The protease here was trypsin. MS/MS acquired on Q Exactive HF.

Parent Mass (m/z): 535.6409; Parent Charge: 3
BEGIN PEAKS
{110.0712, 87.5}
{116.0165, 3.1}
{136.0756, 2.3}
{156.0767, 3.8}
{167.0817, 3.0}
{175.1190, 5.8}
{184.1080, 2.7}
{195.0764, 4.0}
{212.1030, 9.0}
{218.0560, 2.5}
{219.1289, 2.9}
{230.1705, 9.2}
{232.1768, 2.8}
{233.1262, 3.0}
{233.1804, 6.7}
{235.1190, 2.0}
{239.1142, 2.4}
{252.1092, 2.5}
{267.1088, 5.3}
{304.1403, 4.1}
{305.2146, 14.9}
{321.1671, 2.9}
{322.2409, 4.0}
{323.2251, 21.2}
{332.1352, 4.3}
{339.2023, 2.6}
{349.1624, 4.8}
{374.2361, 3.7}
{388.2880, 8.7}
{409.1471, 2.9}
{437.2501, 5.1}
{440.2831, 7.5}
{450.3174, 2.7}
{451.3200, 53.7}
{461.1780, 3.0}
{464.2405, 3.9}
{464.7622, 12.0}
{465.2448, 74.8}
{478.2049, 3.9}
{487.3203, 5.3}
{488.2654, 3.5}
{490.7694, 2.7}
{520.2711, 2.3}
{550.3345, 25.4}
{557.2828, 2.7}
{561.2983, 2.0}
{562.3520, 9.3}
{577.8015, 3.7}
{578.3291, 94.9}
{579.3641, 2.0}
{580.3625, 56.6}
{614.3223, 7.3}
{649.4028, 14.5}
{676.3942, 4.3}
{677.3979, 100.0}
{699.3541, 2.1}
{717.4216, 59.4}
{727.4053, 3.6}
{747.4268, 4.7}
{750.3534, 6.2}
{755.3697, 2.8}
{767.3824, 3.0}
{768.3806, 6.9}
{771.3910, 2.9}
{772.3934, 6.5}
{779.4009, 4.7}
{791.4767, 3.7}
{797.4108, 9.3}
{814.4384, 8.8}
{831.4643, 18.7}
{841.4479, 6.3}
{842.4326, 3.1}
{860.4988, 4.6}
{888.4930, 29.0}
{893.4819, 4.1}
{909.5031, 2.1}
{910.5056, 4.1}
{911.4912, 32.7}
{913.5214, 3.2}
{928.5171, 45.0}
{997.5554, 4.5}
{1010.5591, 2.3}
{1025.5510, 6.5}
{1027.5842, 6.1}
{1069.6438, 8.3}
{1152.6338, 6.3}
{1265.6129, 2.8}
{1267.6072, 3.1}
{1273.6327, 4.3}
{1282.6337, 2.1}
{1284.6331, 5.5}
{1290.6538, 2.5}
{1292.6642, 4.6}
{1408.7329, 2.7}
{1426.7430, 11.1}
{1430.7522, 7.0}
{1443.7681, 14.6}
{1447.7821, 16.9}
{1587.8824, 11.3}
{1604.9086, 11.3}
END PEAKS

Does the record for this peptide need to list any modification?
Yes, modified as follows: a TMTpro tag on the N-terminus, carbamidomethylation on C1 and a TMTpro tag on K8.

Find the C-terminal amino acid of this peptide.
K, that is, lysine.

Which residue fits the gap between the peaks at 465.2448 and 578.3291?
Peak-to-peak difference 113.0843; matches leucine or isoleucine (L/I), residue mass 113.0841.

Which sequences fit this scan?
(tmtpro)-C(cam)IVPNHEK(tmtpro)
Conf.: 0.99
Other candidates: none found

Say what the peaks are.
ion	m/z
y1	451.3200
y2	580.3625
y3	717.4216
y4	831.4643
y5	928.5171
y5++	464.7622
y6	1027.5842
b1	465.2448
b2	578.3291
b3	677.3979
b5	888.4930
b6	1025.5510
b7++	577.8015
y2-H2O	562.3520
y4-NH3	814.4384
y5-H2O	910.5056
y5-NH3	911.4912
y6-NH3	1010.5591
a1	437.2501
a2	550.3345
a3	649.4028
a5	860.4988
a6	997.5554
precursor	1604.9086
int(PN-CO)	184.1080
int(PN)	212.1030
int(HE-CO)	239.1142
int(NH)	252.1092
int(HE)	267.1088
int(PNH)	349.1624
int(PNHE)	478.2049
H immonium	110.0712
cleaved tag	305.2146